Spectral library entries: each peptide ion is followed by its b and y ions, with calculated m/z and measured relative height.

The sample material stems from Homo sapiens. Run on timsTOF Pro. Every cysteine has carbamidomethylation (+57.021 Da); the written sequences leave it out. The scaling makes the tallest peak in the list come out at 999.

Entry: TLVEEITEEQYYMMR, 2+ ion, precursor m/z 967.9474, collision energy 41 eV
peak(314.207, 999) b3
peak(572.293, 589) b5
peak(437.200, 471) y3
peak(443.250, 467) b4
peak(600.263, 429) y4
peak(1172.568, 420) b10
peak(1363.602, 400) y10
peak(1020.428, 339) y7
peak(891.385, 325) y6
peak(1044.510, 325) b9
peak(685.377, 320) b6
peak(915.467, 306) b8
peak(1250.518, 231) y9
peak(1335.631, 226) b11
peak(786.424, 221) b7
peak(1492.645, 174) y11
peak(1498.695, 146) b12
peak(763.327, 113) y5
peak(1149.470, 99) y8

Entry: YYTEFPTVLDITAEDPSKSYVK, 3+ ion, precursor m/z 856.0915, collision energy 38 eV
peak(783.406, 999) y14 2+
peak(1070.046, 999) y19 2+
peak(1005.525, 932) y18 2+
peak(931.991, 894) y17 2+
peak(1120.570, 704) y20 2+
peak(832.941, 628) y15 2+
peak(557.224, 599) b4
peak(808.456, 552) y7
peak(1202.102, 552) y21 2+
peak(428.182, 542) b3
peak(923.483, 533) y8
peak(1123.563, 476) y10
peak(704.293, 352) b5
peak(1337.695, 323) y12
peak(1224.611, 190) y11

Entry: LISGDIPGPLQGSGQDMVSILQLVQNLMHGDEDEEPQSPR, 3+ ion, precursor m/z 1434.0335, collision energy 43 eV
peak(1235.663, 999) b13
peak(599.340, 956) b6
peak(696.393, 956) b7
peak(1224.595, 899) y21 2+
peak(753.414, 671) b8
peak(314.207, 571) b3

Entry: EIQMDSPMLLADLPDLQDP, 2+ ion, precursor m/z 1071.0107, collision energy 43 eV
peak(359.156, 999) y3
peak(1045.469, 796) b9
peak(617.260, 674) b5
peak(704.292, 641) b6
peak(932.385, 641) b8
peak(1457.701, 601) b13
peak(797.404, 552) y7
peak(684.320, 503) y6
peak(1158.553, 487) b10
peak(371.193, 463) b3
peak(1344.617, 333) b12
peak(983.468, 300) y9
peak(1096.552, 300) y10
peak(1209.636, 219) y11

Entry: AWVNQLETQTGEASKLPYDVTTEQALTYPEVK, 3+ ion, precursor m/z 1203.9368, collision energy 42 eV
peak(635.340, 999) y5
peak(599.294, 765) b5
peak(1048.567, 574) y9
peak(1437.711, 478) b26 2+
peak(1506.258, 468) y27 2+
peak(927.473, 409) b17 2+
peak(736.388, 377) y6
peak(1270.642, 372) y23 2+
peak(1166.576, 367) b21 2+
peak(357.192, 356) b3
peak(472.277, 351) y4
peak(1488.235, 340) b27 2+
peak(1281.622, 330) b23 2+
peak(1066.518, 324) b19 2+
peak(1116.053, 292) b20 2+
peak(1171.574, 292) b10
peak(1478.774, 287) y13
peak(878.947, 260) b16 2+
peak(920.509, 239) y8
peak(927.462, 207) y16 2+
peak(1278.658, 207) y11
peak(1070.526, 181) b9
peak(984.004, 64) y17 2+
peak(849.472, 58) y7

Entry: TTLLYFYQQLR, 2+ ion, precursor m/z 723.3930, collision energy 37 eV
peak(1017.515, 999) y7
peak(429.271, 672) b4
peak(1130.599, 654) y8
peak(544.320, 637) y4
peak(316.187, 601) b3
peak(707.383, 504) y5
peak(1243.683, 203) y9
peak(854.452, 106) y6

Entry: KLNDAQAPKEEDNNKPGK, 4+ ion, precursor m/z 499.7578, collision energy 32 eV
peak(670.352, 999) b6
peak(301.187, 944) y3
peak(542.293, 768) b5
peak(356.229, 736) b3
peak(1030.480, 615) y9
peak(471.256, 494) b4
peak(741.389, 263) b7

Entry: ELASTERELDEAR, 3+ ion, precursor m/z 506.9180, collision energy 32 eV
peak(603.291, 999) y10 2+
peak(509.252, 843) y8 2+
peak(787.394, 675) b7
peak(246.156, 659) y2
peak(732.352, 324) y6
peak(490.226, 307) y4
peak(638.810, 50) y11 2+

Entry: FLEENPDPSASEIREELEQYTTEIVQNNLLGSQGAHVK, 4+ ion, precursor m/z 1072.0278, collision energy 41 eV
peak(633.288, 999) b5
peak(261.160, 720) b2
peak(683.365, 672) y13 2+
peak(896.495, 573) y9
peak(955.010, 516) y18 2+
peak(519.245, 450) b4
peak(783.411, 418) y8
peak(1428.728, 418) y25 2+
peak(639.357, 393) y6

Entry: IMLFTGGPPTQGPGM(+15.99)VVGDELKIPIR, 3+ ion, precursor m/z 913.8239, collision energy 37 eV
peak(914.480, 999) b9
peak(720.375, 943) b7
peak(1191.628, 789) y23 2+
peak(505.284, 615) b4
peak(1067.570, 608) y21 2+
peak(663.353, 559) b6
peak(1118.094, 559) y22 2+
peak(606.332, 531) b5
peak(245.132, 503) b2
peak(358.216, 503) b3
peak(1010.548, 503) y19 2+
peak(798.943, 454) y15 2+
peak(1039.059, 454) y20 2+
peak(1248.170, 433) y24 2+
peak(1313.690, 433) y25 2+
peak(868.561, 426) y7
peak(862.972, 405) y16 2+
peak(1139.678, 196) y10

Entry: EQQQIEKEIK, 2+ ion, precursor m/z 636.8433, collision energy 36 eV
peak(759.461, 999) y6
peak(517.334, 598) y4
peak(1015.578, 442) y8
peak(1126.574, 442) b9
peak(887.520, 401) y7
peak(1013.490, 279) b8
peak(646.377, 68) y5